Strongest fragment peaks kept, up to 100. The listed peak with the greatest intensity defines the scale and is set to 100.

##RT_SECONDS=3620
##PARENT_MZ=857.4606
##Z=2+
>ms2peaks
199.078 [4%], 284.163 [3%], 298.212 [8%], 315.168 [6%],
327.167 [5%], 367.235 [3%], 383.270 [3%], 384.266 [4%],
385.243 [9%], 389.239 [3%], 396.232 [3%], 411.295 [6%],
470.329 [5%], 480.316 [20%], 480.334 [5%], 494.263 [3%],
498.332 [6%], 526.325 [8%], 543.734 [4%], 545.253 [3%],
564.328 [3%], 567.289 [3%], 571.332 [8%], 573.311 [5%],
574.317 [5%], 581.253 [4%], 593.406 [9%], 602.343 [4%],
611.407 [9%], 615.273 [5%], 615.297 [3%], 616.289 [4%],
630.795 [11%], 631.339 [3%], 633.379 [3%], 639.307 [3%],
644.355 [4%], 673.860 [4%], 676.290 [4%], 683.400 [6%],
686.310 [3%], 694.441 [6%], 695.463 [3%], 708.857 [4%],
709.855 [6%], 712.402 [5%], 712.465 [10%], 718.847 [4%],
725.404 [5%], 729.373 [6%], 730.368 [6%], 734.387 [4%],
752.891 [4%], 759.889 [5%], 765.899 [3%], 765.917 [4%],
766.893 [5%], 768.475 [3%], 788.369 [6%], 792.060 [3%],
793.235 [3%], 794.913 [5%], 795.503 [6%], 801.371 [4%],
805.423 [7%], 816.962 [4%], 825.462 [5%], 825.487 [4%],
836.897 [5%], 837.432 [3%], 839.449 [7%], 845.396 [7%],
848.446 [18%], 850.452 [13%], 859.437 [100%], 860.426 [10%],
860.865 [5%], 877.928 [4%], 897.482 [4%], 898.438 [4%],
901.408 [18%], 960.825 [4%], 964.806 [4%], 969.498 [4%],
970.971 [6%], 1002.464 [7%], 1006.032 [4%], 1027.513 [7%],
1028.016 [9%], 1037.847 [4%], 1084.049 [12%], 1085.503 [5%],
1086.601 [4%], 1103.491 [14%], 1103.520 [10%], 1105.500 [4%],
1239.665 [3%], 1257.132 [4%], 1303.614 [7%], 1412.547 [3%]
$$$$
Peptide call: LAILSLTTGGTASM[Oxidation]FSK
Est. probability: 99%
Modified residues: oxidation on M14; Calculated monoisotopic mass: 1712.9019 Da; Intensity explained: 28%; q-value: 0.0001; Protein match: Ribosyldihydronicotinamide dehydrogenase [quinone] (NQO2, Q3SZT2); Protein's organism: Bos taurus
Peak annotations: b5-H2O+ = 480.316, precursor-H2O++ = 848.446, y9+ = 901.408, y11+ = 1103.491, b7+ = 712.465, internal AILS = 385.243, b6+ = 611.407, b6-H2O+ = 593.406, b3+ = 298.212, y10+ = 1002.464, y13+ = 1303.614, b7-H2O+ = 694.441, b8-H2O+ = 795.503, b5+ = 498.332, b4+ = 411.295, precursor-CH4SO++ = 825.462, y5+ = 615.273, y11-H2O+ = 1085.503, a5+ = 470.329, y14++ = 708.857, y11-NH3++ = 543.734, y6+ = 686.310

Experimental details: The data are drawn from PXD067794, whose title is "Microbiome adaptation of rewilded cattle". Taxon: Bos taurus. Recorded for this sample: material: feces; setting: rewilded free-ranging herd, forest and coastal foraging; extract: microbial cell protein, in-gel tryptic digest. Peptides were produced with trypsin as the protease. Spectrometer: timsTOF Pro.